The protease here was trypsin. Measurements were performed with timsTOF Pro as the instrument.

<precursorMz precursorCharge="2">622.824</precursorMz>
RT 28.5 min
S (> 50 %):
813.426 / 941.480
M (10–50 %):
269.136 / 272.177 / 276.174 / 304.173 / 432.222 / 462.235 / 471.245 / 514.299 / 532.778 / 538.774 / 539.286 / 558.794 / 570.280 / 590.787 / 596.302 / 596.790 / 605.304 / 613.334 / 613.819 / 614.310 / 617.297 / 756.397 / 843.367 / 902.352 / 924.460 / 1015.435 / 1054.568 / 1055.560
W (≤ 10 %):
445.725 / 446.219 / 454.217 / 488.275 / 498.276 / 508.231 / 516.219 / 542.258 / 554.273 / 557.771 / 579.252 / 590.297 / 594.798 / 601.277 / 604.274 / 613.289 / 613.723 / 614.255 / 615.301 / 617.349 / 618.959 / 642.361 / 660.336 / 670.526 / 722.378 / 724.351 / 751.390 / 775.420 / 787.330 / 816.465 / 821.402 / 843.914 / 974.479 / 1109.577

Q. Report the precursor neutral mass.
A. Computed: 1243.633 Da. Method: (m/z − 1.00728) × 2.

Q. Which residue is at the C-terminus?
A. Arginine [R].

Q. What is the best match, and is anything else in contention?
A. W(+3.99)LQGNQELPR, fairly high

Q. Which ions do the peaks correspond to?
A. 272.177 [y2]; 276.174 [a2]; 432.222 [b3]; 462.235 [y8-H2O²⁺]; 471.245 [y8²⁺]; 514.299 [y4]; 613.819 [parent-H2O²⁺]; 614.310 [parent-NH3²⁺]; 642.361 [y5]; 756.397 [y6]; 813.426 [y7]; 843.367 [b7-NH3]; 924.460 [y8-NH3]; 941.480 [y8]; 1054.568 [y9]

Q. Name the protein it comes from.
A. Ig-like domain-containing protein (A5D7Q2), residues 398 to 407 (shared; other genes: 1).